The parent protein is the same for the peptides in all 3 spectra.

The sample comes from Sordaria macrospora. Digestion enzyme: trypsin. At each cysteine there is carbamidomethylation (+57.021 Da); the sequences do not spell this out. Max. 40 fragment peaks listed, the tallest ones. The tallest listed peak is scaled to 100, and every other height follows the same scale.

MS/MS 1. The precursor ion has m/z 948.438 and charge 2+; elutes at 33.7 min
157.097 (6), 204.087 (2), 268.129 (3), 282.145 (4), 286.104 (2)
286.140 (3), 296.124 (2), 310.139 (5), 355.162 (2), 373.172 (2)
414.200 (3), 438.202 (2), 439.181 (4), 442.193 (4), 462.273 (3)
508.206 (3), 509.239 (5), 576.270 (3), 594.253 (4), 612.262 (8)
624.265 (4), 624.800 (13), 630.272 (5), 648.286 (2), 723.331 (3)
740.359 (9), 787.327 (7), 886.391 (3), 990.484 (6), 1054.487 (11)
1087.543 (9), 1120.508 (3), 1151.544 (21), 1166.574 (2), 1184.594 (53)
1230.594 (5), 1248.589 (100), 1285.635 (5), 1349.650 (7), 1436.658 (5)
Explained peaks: 157.097 = b2, 268.129 = b3-H2O, 286.140 = b3, 355.162 = b4-H2O, 373.172 = b4, 438.202 = y4, 442.193 = b5-H2O, 462.273 = int. PPPAV, 509.239 = y5, 576.270 = y11++, 624.265 = y6, 624.800 = y12++, 630.272 = b7-H2O, 648.286 = b7, 723.331 = y7-CH4SO, 787.327 = y7, 886.391 = y8, 990.484 = y10-CH4SO, 1054.487 = y10, 1087.543 = y11-CH4SO, 1151.544 = y11, 1184.594 = y12-CH4SO, 1230.594 = y12-H2O, 1248.589 = y12, 1285.635 = y13-CH4SO, 1349.650 = y13, 1436.658 = y14
Likeliest peptide: GVESSSTPPPAVYDAGM(+15.99)SK
Chance of being right: 0.99

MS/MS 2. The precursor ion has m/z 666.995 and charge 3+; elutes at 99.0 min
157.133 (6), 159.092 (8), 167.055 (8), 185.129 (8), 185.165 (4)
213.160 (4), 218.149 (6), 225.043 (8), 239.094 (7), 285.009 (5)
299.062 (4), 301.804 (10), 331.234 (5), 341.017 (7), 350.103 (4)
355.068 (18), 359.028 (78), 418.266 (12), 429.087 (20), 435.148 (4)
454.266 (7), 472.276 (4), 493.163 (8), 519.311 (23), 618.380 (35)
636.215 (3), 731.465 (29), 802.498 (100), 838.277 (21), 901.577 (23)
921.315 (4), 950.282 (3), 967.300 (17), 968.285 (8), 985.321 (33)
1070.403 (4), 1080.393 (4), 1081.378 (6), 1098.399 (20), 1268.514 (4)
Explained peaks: 157.133 = int. AI-CO, 185.129 = int. AI, 185.165 = int. LV-CO, 213.160 = int. LV, 218.149 = y2, 331.234 = y3, 350.103 = int. SDM(+15.99), 418.266 = y4, 435.148 = b4, 519.311 = y5, 618.380 = y6, 636.215 = b6, 731.465 = y7, 802.498 = y8, 838.277 = b8, 901.577 = y9, 921.315 = b9-CH4SO, 967.300 = b9-H2O, 968.285 = b9-NH3, 985.321 = b9, 1070.403 = a10, 1080.393 = b10-H2O, 1081.378 = b10-NH3, 1098.399 = b10, 1268.514 = b12
Likeliest peptide: FGDDSNSDM(+15.99)LVAIVTSLAK
Chance of being right: 0.99

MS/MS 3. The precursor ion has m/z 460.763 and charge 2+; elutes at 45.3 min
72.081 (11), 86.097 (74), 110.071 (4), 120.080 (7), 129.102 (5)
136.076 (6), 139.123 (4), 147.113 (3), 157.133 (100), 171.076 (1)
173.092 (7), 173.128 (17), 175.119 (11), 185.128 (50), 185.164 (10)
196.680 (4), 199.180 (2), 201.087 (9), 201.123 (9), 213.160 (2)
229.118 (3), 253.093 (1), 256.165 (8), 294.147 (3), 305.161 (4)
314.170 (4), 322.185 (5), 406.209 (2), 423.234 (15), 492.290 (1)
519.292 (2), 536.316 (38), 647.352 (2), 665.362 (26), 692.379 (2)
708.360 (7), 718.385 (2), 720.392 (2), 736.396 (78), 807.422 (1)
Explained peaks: 86.097 = imm L/I, 120.080 = imm F, 157.133 = a2, 173.092 = int. AE-CO, 175.119 = y1, 185.128 = b2, 201.087 = int. AE, 256.165 = b3, 305.161 = y2-NH3, 314.170 = int. LAE, 322.185 = y2, 406.209 = y3-NH3, 423.234 = y3, 519.292 = y4-NH3, 536.316 = y4, 647.352 = y5-H2O, 665.362 = y5, 718.385 = y6-H2O, 736.396 = y6
Likeliest peptide: ALAELTFR
Chance of being right: 0.99

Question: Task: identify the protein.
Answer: Ras-GAP domain-containing protein (SMACR_02368, A0A8S8ZSU8).